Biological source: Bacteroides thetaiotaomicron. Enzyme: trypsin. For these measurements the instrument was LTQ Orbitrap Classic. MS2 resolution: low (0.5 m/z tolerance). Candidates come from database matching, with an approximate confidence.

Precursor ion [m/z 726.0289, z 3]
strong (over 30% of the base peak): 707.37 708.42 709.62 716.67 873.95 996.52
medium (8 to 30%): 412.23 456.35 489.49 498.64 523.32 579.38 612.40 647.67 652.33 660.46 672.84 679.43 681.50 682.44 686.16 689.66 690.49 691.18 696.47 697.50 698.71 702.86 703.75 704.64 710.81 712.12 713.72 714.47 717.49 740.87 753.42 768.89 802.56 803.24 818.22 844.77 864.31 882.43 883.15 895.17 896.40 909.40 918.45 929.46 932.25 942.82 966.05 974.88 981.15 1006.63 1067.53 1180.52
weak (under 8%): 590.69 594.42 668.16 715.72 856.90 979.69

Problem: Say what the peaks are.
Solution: 523.32 y5 | 652.33 y6 +E | 753.42 y7 +T | 882.43 y8 +E | 1180.52 y11 +ALN | 740.87 y13++ +WN | 883.15 y16++ +GNI | 918.45 y17++ +A | 412.23 b5 | 696.47 b8 +GNI | 1067.53 b11 +WNA | 929.46 b18++ | 873.95 y16-H2O++ | 679.43 b8-NH3 | 1006.63 b20-H2O++ | 996.52 y9 or b10

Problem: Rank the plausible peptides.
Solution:
1) AGVIAGNIWNALNETEGM(ox)TAK (near certain, 99%)